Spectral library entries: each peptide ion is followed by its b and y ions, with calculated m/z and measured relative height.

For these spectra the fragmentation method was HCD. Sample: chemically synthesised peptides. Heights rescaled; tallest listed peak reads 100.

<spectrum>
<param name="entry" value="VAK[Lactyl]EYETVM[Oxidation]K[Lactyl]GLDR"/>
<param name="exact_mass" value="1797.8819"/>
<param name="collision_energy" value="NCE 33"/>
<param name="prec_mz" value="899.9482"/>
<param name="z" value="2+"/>
<ms2>
  <ion mass="1428.667" i="54" ion="y11"/>
  <ion mass="1299.625" i="71" ion="y10"/>
  <ion mass="1136.562" i="50" ion="y9"/>
  <ion mass="1007.519" i="61" ion="y8"/>
  <ion mass="992.494" i="19" ion="b8"/>
  <ion mass="906.471" i="16" ion="y7"/>
  <ion mass="893.425" i="11" ion="b7"/>
  <ion mass="850.414" i="13" ion="y13++"/>
  <ion mass="807.403" i="43" ion="y6"/>
  <ion mass="660.367" i="31" ion="y5"/>
  <ion mass="500.271" i="15" ion="b4"/>
  <ion mass="460.251" i="33" ion="y4"/>
  <ion mass="371.229" i="89" ion="b3"/>
  <ion mass="290.146" i="16" ion="y2"/>
  <ion mass="175.119" i="100" ion="y1"/>
  <ion mass="171.113" i="11" ion="b2"/>
</ms2>
</spectrum>

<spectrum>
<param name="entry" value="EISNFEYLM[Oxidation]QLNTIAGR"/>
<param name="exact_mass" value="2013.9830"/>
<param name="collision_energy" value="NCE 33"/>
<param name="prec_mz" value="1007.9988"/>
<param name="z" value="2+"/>
<ms2>
  <ion mass="1571.789" i="13" ion="y13"/>
  <ion mass="1424.720" i="31" ion="y12"/>
  <ion mass="1295.678" i="53" ion="y11"/>
  <ion mass="1132.614" i="44" ion="y10"/>
  <ion mass="1019.530" i="67" ion="y9"/>
  <ion mass="943.477" i="3" ion="y16++"/>
  <ion mass="883.383" i="6" ion="b7"/>
  <ion mass="872.495" i="70" ion="y8"/>
  <ion mass="744.436" i="44" ion="y7"/>
  <ion mass="720.320" i="5" ion="b6"/>
  <ion mass="631.352" i="71" ion="y6"/>
  <ion mass="591.277" i="16" ion="b5"/>
  <ion mass="517.309" i="33" ion="y5"/>
  <ion mass="510.269" i="3" ion="y9++"/>
  <ion mass="444.209" i="9" ion="b4"/>
  <ion mass="416.262" i="32" ion="y4"/>
  <ion mass="330.166" i="6" ion="b3"/>
  <ion mass="303.178" i="100" ion="y3"/>
  <ion mass="243.134" i="23" ion="b2"/>
  <ion mass="232.140" i="45" ion="y2"/>
  <ion mass="175.119" i="47" ion="y1"/>
</ms2>
</spectrum>

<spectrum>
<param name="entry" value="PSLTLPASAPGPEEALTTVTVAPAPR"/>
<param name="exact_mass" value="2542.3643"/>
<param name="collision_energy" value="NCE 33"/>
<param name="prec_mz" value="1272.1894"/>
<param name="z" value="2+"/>
<ms2>
  <ion mass="1935.018" i="4" ion="y20"/>
  <ion mass="1863.981" i="8" ion="y19"/>
  <ion mass="1776.949" i="13" ion="y18"/>
  <ion mass="1705.912" i="100" ion="y17"/>
  <ion mass="1608.859" i="9" ion="y16"/>
  <ion mass="1551.838" i="11" ion="y15"/>
  <ion mass="1325.742" i="6" ion="y13"/>
  <ion mass="1196.700" i="14" ion="y12"/>
  <ion mass="1125.663" i="8" ion="y11"/>
  <ion mass="1016.539" i="8" ion="y21++"/>
  <ion mass="1012.579" i="12" ion="y10"/>
  <ion mass="911.531" i="8" ion="y9"/>
  <ion mass="853.460" i="23" ion="y17++"/>
  <ion mass="838.467" i="3" ion="b9"/>
  <ion mass="810.483" i="7" ion="y8"/>
  <ion mass="776.422" i="4" ion="y15++"/>
  <ion mass="711.415" i="9" ion="y7"/>
  <ion mass="610.367" i="4" ion="y6"/>
  <ion mass="512.308" i="20" ion="b5"/>
  <ion mass="511.299" i="16" ion="y5"/>
  <ion mass="440.262" i="19" ion="y4"/>
  <ion mass="399.224" i="33" ion="b4"/>
  <ion mass="298.176" i="17" ion="b3"/>
  <ion mass="272.172" i="5" ion="y2"/>
  <ion mass="185.092" i="19" ion="b2"/>
  <ion mass="175.119" i="8" ion="y1"/>
</ms2>
</spectrum>

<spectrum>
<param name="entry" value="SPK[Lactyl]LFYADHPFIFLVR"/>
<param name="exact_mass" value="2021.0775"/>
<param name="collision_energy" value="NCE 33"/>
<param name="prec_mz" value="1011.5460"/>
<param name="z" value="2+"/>
<ms2>
  <ion mass="1838.000" i="6" ion="y14"/>
  <ion mass="1637.884" i="18" ion="y13"/>
  <ion mass="1524.800" i="46" ion="y12"/>
  <ion mass="1377.731" i="47" ion="y11"/>
  <ion mass="1214.668" i="34" ion="y10"/>
  <ion mass="1143.631" i="21" ion="y9"/>
  <ion mass="1131.547" i="4" ion="b9"/>
  <ion mass="1028.604" i="100" ion="y8"/>
  <ion mass="968.030" i="3" ion="y15++"/>
  <ion mass="919.504" i="3" ion="y14++"/>
  <ion mass="891.545" i="60" ion="y7"/>
  <ion mass="819.446" i="5" ion="y13++"/>
  <ion mass="808.424" i="4" ion="b6"/>
  <ion mass="794.492" i="4" ion="y6"/>
  <ion mass="762.904" i="5" ion="y12++"/>
  <ion mass="647.424" i="3" ion="y5"/>
  <ion mass="645.361" i="15" ion="b5"/>
  <ion mass="607.838" i="3" ion="y10++"/>
  <ion mass="534.340" i="10" ion="y4"/>
  <ion mass="498.292" i="35" ion="b4"/>
  <ion mass="387.271" i="6" ion="y3"/>
  <ion mass="385.208" i="86" ion="b3"/>
  <ion mass="274.187" i="3" ion="y2"/>
  <ion mass="185.092" i="6" ion="b2"/>
  <ion mass="175.119" i="22" ion="y1"/>
</ms2>
</spectrum>

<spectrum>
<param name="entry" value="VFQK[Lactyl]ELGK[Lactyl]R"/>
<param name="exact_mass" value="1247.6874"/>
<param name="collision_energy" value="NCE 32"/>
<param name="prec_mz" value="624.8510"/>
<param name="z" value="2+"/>
<ms2>
  <ion mass="1149.626" i="12" ion="y8"/>
  <ion mass="1002.558" i="73" ion="y7"/>
  <ion mass="874.499" i="100" ion="y6"/>
  <ion mass="817.445" i="7" ion="b6"/>
  <ion mass="704.361" i="4" ion="b5"/>
  <ion mass="674.383" i="88" ion="y5"/>
  <ion mass="575.319" i="17" ion="b4"/>
  <ion mass="575.317" i="17" ion="y8++"/>
  <ion mass="545.341" i="47" ion="y4"/>
  <ion mass="501.783" i="7" ion="y7++"/>
  <ion mass="437.753" i="1" ion="y6++"/>
  <ion mass="432.257" i="59" ion="y3"/>
  <ion mass="409.226" i="1" ion="b6++"/>
  <ion mass="375.235" i="12" ion="y2"/>
  <ion mass="375.203" i="32" ion="b3"/>
  <ion mass="247.144" i="38" ion="b2"/>
  <ion mass="175.119" i="97" ion="y1"/>
</ms2>
</spectrum>

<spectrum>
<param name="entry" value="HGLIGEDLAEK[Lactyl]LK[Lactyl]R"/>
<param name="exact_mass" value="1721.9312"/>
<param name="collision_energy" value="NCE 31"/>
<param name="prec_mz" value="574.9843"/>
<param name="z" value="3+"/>
<ms2>
  <ion mass="1235.627" i="2" ion="b11"/>
  <ion mass="1001.599" i="3" ion="y7"/>
  <ion mass="906.468" i="2" ion="b9"/>
  <ion mass="888.515" i="41" ion="y6"/>
  <ion mass="835.431" i="45" ion="b8"/>
  <ion mass="817.478" i="60" ion="y5"/>
  <ion mass="793.443" i="6" ion="y13++"/>
  <ion mass="722.347" i="76" ion="b7"/>
  <ion mass="688.435" i="46" ion="y4"/>
  <ion mass="607.320" i="15" ion="b6"/>
  <ion mass="501.303" i="1" ion="y7++"/>
  <ion mass="488.319" i="40" ion="y3"/>
  <ion mass="421.256" i="19" ion="b4"/>
  <ion mass="418.219" i="9" ion="b8++"/>
  <ion mass="409.243" i="2" ion="y5++"/>
  <ion mass="375.235" i="45" ion="y2"/>
  <ion mass="361.677" i="2" ion="b7++"/>
  <ion mass="344.721" i="15" ion="y4++"/>
  <ion mass="308.172" i="13" ion="b3"/>
  <ion mass="304.164" i="5" ion="b6++"/>
  <ion mass="195.088" i="7" ion="b2"/>
  <ion mass="175.119" i="100" ion="y1"/>
</ms2>
</spectrum>

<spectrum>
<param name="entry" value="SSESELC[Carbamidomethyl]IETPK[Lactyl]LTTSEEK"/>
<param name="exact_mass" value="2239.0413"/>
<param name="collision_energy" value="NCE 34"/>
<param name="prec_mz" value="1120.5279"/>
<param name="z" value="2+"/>
<ms2>
  <ion mass="1447.753" i="31" ion="y12"/>
  <ion mass="1334.669" i="34" ion="y11"/>
  <ion mass="1205.626" i="35" ion="y10"/>
  <ion mass="1104.578" i="100" ion="y9"/>
  <ion mass="807.409" i="38" ion="y7"/>
  <ion mass="694.325" i="51" ion="y6"/>
  <ion mass="633.273" i="18" ion="b6"/>
  <ion mass="593.278" i="30" ion="y5"/>
  <ion mass="520.189" i="22" ion="b5"/>
  <ion mass="492.230" i="30" ion="y4"/>
  <ion mass="304.114" i="25" ion="b3"/>
  <ion mass="276.155" i="16" ion="y2"/>
  <ion mass="175.071" i="14" ion="b2"/>
  <ion mass="147.113" i="14" ion="y1"/>
</ms2>
</spectrum>

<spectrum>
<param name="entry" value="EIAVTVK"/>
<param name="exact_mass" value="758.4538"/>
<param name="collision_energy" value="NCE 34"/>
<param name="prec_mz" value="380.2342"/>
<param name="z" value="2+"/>
<ms2>
  <ion mass="630.419" i="2" ion="y6"/>
  <ion mass="517.334" i="88" ion="y5"/>
  <ion mass="446.297" i="34" ion="y4"/>
  <ion mass="347.229" i="100" ion="y3"/>
  <ion mass="314.171" i="1" ion="b3"/>
  <ion mass="246.181" i="54" ion="y2"/>
  <ion mass="243.134" i="4" ion="b2"/>
  <ion mass="147.113" i="94" ion="y1"/>
</ms2>
</spectrum>

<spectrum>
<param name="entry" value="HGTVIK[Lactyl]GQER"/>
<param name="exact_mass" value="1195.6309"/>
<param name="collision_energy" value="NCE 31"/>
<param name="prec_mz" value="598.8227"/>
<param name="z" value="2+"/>
<ms2>
  <ion mass="1059.579" i="68" ion="y9"/>
  <ion mass="1022.527" i="8" ion="b9"/>
  <ion mass="1002.558" i="49" ion="y8"/>
  <ion mass="901.510" i="6" ion="y7"/>
  <ion mass="802.442" i="11" ion="y6"/>
  <ion mass="765.425" i="3" ion="b7"/>
  <ion mass="689.358" i="38" ion="y5"/>
  <ion mass="508.288" i="1" ion="b5"/>
  <ion mass="489.242" i="25" ion="y4"/>
  <ion mass="432.220" i="10" ion="y3"/>
  <ion mass="401.725" i="4" ion="y6++"/>
  <ion mass="395.204" i="13" ion="b4"/>
  <ion mass="345.182" i="5" ion="y5++"/>
  <ion mass="304.162" i="18" ion="y2"/>
  <ion mass="296.135" i="16" ion="b3"/>
  <ion mass="195.088" i="83" ion="b2"/>
  <ion mass="175.119" i="100" ion="y1"/>
</ms2>
</spectrum>

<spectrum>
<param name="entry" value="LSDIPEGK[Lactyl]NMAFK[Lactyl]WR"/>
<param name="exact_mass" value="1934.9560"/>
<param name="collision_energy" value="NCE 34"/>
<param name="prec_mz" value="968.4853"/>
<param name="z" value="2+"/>
<ms2>
  <ion mass="1507.736" i="100" ion="y11"/>
  <ion mass="1410.683" i="20" ion="y10"/>
  <ion mass="1281.641" i="47" ion="y9"/>
  <ion mass="1224.619" i="9" ion="y8"/>
  <ion mass="1026.510" i="7" ion="b9"/>
  <ion mass="1024.503" i="34" ion="y7"/>
  <ion mass="912.467" i="2" ion="b8"/>
  <ion mass="910.460" i="17" ion="y6"/>
  <ion mass="779.420" i="24" ion="y5"/>
  <ion mass="754.372" i="16" ion="y11++"/>
  <ion mass="708.383" i="22" ion="y4"/>
  <ion mass="561.314" i="16" ion="y3"/>
  <ion mass="429.234" i="2" ion="b4"/>
  <ion mass="361.198" i="14" ion="y2"/>
  <ion mass="316.150" i="74" ion="b3"/>
  <ion mass="201.123" i="30" ion="b2"/>
  <ion mass="175.119" i="28" ion="y1"/>
</ms2>
</spectrum>

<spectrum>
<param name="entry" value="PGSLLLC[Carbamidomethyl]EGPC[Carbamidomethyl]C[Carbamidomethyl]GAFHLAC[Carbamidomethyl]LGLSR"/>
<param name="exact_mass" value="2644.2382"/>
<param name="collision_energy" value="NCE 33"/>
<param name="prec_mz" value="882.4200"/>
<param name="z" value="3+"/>
<ms2>
  <ion mass="1775.814" i="7" ion="y16"/>
  <ion mass="1718.792" i="7" ion="y15"/>
  <ion mass="1621.740" i="12" ion="y14"/>
  <ion mass="1461.709" i="22" ion="y13"/>
  <ion mass="1301.678" i="40" ion="y12"/>
  <ion mass="1244.657" i="16" ion="y11"/>
  <ion mass="1173.620" i="46" ion="y10"/>
  <ion mass="1146.031" i="16" ion="y20++"/>
  <ion mass="1089.489" i="22" ion="y19++"/>
  <ion mass="1032.947" i="35" ion="y18++"/>
  <ion mass="1026.551" i="70" ion="y9"/>
  <ion mass="952.932" i="16" ion="y17++"/>
  <ion mass="927.460" i="7" ion="b9"/>
  <ion mass="889.492" i="81" ion="y8"/>
  <ion mass="888.411" i="57" ion="y16++"/>
  <ion mass="870.439" i="4" ion="b8"/>
  <ion mass="859.900" i="28" ion="y15++"/>
  <ion mass="811.373" i="4" ion="y14++"/>
  <ion mass="776.408" i="100" ion="y7"/>
  <ion mass="705.371" i="38" ion="y6"/>
  <ion mass="581.366" i="17" ion="b6"/>
  <ion mass="545.341" i="17" ion="y5"/>
  <ion mass="513.779" i="13" ion="y9++"/>
  <ion mass="468.282" i="50" ion="b5"/>
  <ion mass="432.257" i="39" ion="y4"/>
  <ion mass="375.235" i="11" ion="y3"/>
  <ion mass="355.198" i="79" ion="b4"/>
  <ion mass="262.151" i="12" ion="y2"/>
  <ion mass="242.114" i="99" ion="b3"/>
  <ion mass="175.119" i="35" ion="y1"/>
  <ion mass="155.081" i="29" ion="b2"/>
</ms2>
</spectrum>

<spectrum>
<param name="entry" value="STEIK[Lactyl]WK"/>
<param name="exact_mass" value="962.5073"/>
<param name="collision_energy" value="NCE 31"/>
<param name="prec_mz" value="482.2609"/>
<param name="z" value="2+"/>
<ms2>
  <ion mass="876.483" i="8" ion="y6"/>
  <ion mass="817.409" i="1" ion="b6"/>
  <ion mass="775.435" i="100" ion="y5"/>
  <ion mass="646.392" i="85" ion="y4"/>
  <ion mass="631.330" i="1" ion="b5"/>
  <ion mass="533.308" i="86" ion="y3"/>
  <ion mass="438.745" i="6" ion="y6++"/>
  <ion mass="431.214" i="2" ion="b4"/>
  <ion mass="333.192" i="77" ion="y2"/>
  <ion mass="323.700" i="2" ion="y4++"/>
  <ion mass="318.130" i="18" ion="b3"/>
  <ion mass="316.169" i="8" ion="b5++"/>
  <ion mass="189.087" i="65" ion="b2"/>
  <ion mass="147.113" i="23" ion="y1"/>
</ms2>
</spectrum>

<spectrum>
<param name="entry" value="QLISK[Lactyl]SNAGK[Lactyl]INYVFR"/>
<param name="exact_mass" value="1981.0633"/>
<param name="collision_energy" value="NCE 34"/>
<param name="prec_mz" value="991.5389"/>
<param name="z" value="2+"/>
<ms2>
  <ion mass="1740.928" i="21" ion="y14"/>
  <ion mass="1627.844" i="76" ion="y13"/>
  <ion mass="1540.812" i="32" ion="y12"/>
  <ion mass="1340.696" i="100" ion="y11"/>
  <ion mass="1253.664" i="46" ion="y10"/>
  <ion mass="1139.621" i="45" ion="y9"/>
  <ion mass="1068.584" i="63" ion="y8"/>
  <ion mass="811.446" i="26" ion="y6"/>
  <ion mass="698.362" i="34" ion="y5"/>
  <ion mass="421.256" i="13" ion="y3"/>
  <ion mass="355.234" i="26" ion="b3"/>
  <ion mass="322.187" i="29" ion="y2"/>
  <ion mass="242.150" i="57" ion="b2"/>
  <ion mass="175.119" i="50" ion="y1"/>
</ms2>
</spectrum>